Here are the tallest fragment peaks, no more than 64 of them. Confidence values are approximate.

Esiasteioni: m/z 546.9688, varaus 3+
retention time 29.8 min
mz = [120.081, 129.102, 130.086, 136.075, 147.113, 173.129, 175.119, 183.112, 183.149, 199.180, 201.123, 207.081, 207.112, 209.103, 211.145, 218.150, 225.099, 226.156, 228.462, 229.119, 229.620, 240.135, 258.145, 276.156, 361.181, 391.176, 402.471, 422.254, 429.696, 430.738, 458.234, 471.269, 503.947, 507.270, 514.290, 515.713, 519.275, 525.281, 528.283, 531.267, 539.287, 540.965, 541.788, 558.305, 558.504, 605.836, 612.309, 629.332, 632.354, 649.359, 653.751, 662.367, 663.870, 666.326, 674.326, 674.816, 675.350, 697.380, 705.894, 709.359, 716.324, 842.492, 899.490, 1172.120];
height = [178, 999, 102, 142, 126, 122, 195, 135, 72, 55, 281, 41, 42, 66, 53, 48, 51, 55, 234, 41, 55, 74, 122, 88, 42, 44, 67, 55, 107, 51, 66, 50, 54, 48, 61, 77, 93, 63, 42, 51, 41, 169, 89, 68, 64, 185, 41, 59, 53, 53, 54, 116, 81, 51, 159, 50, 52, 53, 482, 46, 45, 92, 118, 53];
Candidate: EVSLKRPLGNSPGER
Reliability: secure, 99%
Also possible: none close
Modified residues: none
Calculated mass: 1637.8849 Da
Error: -0.2 ppm
Intensity explained: 27%
Bonds covered: 8 of 14
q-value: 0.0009
Protein match: Zinc finger protein 3 (ZNF3, P17036)
Position in protein: 133-147
Protein's organism: Homo sapiens
Observed mass: 1637.885 Da
Stretches of unproven order: E1-V2, R6-L8, G9-S11, G13-E14
Assignments: y1 = 175.119 | a2 = 201.123 | b2 = 229.119 | y4^2+ = 229.620 | y3 = 361.181 | y4 = 458.234 | p-H2O^3+ = 540.965 | y10^2+ = 541.788 | y11^2+ = 605.836 | y12^2+ = 662.367 | y13-NH3^2+ = 697.380 | y13^2+ = 705.894 | y7 = 716.324

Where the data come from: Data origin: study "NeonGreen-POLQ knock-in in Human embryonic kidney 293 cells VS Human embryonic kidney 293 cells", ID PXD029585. The specimen is from Homo sapiens. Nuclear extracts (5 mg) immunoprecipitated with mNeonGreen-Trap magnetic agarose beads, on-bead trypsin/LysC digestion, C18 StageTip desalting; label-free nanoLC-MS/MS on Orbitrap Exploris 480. Sample conditions: strain: HEK-293T; material: nuclear extract; extract: mNeonGreen-Trap immunoprecipitation. Peptides were produced with trypsin as the protease. Spectra from Orbitrap Exploris 480, fragmentation method HCD.